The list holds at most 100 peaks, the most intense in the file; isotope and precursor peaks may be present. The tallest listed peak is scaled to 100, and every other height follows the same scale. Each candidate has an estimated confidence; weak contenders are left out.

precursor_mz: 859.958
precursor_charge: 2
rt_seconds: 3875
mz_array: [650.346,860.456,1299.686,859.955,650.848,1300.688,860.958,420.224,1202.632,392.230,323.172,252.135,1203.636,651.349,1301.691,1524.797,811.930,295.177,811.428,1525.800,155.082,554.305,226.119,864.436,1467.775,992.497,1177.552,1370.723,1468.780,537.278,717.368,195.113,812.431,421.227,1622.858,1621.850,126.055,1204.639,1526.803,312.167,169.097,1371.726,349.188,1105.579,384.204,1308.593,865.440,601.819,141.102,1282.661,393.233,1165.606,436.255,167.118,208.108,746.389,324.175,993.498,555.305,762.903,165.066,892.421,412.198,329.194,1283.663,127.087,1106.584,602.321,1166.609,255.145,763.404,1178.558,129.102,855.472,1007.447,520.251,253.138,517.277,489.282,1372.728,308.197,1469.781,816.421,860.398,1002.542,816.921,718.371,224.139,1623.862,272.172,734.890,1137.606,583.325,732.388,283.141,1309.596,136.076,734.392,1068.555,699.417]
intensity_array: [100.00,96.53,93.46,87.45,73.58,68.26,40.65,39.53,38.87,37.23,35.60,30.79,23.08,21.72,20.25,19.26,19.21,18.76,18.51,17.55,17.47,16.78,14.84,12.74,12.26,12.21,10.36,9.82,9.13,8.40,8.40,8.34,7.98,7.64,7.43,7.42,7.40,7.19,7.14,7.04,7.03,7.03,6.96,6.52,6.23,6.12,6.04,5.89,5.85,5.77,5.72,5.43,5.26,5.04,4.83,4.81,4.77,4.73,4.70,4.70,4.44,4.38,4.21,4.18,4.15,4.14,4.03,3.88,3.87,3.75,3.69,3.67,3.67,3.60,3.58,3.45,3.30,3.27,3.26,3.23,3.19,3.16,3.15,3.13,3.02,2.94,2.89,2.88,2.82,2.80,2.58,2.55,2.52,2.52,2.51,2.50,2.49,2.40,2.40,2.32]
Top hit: PPGPAPPLQFYPQGPR [near certain]
Theoretical neutral mass: 1717.8940 Da
Protein match: Amine oxidase [copper-containing] 3 (AOC3, Q16853)
Assignments:
mz,ion
272.17,y2
329.19,y3
554.31,y5
717.37,y6
864.44,y7
992.50,y8
1105.58,y9
1202.63,y10
601.82,y10^2
1299.69,y11
650.35,y11^2
1370.72,y12
1467.78,y13
734.39,y13^2
1524.80,y14
762.90,y14^2
1621.85,y15
811.43,y15^2
195.11,b2
252.14,b3
349.19,b4
420.22,b5
517.28,b6
855.47,b9
1002.54,b10
1165.61,b11
255.15,y2-17
312.17,y3-17
537.28,y5-17
1282.66,y11-17
167.12,a2
224.14,a3
392.23,a5
489.28,a6
1137.61,a11
859.96,precursor^2
127.09,int. PG-28
141.10,int. PA-28
155.08,int. PG
169.10,int. PA
226.12,int. PQ
283.14,int. PQG
308.20,int. PPL
323.17,int. PGPA
436.26,int. PPLQ
583.33,int. PPLQF
746.39,int. PPLQFY
136.08,imm. Y
253.14,b3 isotope
324.18,int. PGPA isotope
393.23,a5 isotope
421.23,b5 isotope
555.31,y5 isotope
602.32,y10^2 isotope
650.85,y11^2 isotope
651.35,y11^2 2nd isotope
718.37,y6 isotope
734.89,y13^2 isotope
763.40,y14^2 isotope
811.93,y15^2 isotope
812.43,y15^2 2nd isotope
860.46,precursor^2 isotope
860.96,precursor^2 2nd isotope
865.44,y7 isotope
993.50,y8 isotope
1106.58,y9 isotope
1166.61,b11 isotope
1203.64,y10 isotope
1204.64,y10 2nd isotope
1283.66,y11-17 isotope
1300.69,y11 isotope
1301.69,y11 2nd isotope
1371.73,y12 isotope
1372.73,y12 2nd isotope
1468.78,y13 isotope
1469.78,y13 2nd isotope
1525.80,y14 isotope
1526.80,y14 2nd isotope
1622.86,y15 isotope
1623.86,y15 2nd isotope

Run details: Sample organism: Homo sapiens. Conditions of this sample: clinical group: histologically normal; time: adult; material: colon; extract: basic reversed-phase peptide fractionation; method: basic reversed-phase fractionation, LTQ Orbitrap Elite; fraction: 20. Fragmentation by HCD.